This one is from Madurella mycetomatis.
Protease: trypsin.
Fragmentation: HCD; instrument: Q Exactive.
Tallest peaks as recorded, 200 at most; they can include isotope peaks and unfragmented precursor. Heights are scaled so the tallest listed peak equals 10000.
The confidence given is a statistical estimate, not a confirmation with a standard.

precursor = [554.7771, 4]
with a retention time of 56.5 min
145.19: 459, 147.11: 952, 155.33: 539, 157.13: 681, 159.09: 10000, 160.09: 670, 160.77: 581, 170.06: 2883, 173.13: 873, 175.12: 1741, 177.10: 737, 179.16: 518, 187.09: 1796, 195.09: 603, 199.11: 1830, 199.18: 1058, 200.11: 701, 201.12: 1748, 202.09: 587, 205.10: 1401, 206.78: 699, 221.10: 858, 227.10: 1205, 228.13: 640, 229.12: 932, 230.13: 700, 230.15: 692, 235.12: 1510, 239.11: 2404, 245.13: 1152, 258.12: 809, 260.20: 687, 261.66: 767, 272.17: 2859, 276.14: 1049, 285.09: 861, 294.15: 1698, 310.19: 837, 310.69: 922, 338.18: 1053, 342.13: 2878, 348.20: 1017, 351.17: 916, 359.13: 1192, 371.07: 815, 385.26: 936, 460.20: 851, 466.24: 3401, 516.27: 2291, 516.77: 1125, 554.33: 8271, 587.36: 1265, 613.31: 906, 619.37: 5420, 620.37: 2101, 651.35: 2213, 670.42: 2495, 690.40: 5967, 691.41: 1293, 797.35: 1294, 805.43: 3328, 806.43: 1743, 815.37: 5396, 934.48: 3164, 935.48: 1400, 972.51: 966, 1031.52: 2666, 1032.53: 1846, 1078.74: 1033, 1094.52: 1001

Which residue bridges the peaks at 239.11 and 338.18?
gap=99.07; residue=valine (V); residue mass=99.07

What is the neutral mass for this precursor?
2215.079 Da, i.e. (m/z − 1.00728) × 4.

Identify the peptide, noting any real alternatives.
HTVQFSDLAWPEDAPHLPR
Est. probability: 99%
Other contenders: none close

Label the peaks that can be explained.
159.09: imm W | 160.09: imm W M+1 | 173.13: internal-TV-CO | 175.12: y(1) | 199.11: internal-PE-CO | 201.12: internal-TV | 221.10: b(2)-H2O | 227.10: internal-PE | 228.13: internal-VQ | 229.12: internal-DL | 230.13: internal-AW-CO | 235.12: internal-PH | 239.11: b(2) | 258.12: internal-AW | 261.66: y(4)^2 | 272.17: y(2) | 310.19: y(5)^2 | 338.18: b(3) | 342.13: internal-PED | 348.20: internal-PHL | 385.26: y(3) | 466.24: b(4) | 516.27: y(9)^2 | 516.77: y(9)^2 M+1 | 613.31: b(5) | 619.37: y(5) | 620.37: y(5) M+1 | 690.40: y(6) | 691.41: y(6) M+1 | 805.43: y(7) | 806.43: y(7) M+1 | 815.37: b(7) | 934.48: y(8) | 935.48: y(8) M+1 | 1031.52: y(9) | 1032.53: y(9) M+1

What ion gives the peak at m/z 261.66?
m/z 261.66 is assigned as y(4)^2, that is, the last 4 residues (HLPR), charge 2+.

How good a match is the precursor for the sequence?
Theoretical m/z = 554.7775, thus error = -0.8 ppm.

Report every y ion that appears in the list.
y1, y2, y3, y4, y5, y6, y7, y8 and y9.

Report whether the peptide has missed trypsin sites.
The peptide contains none.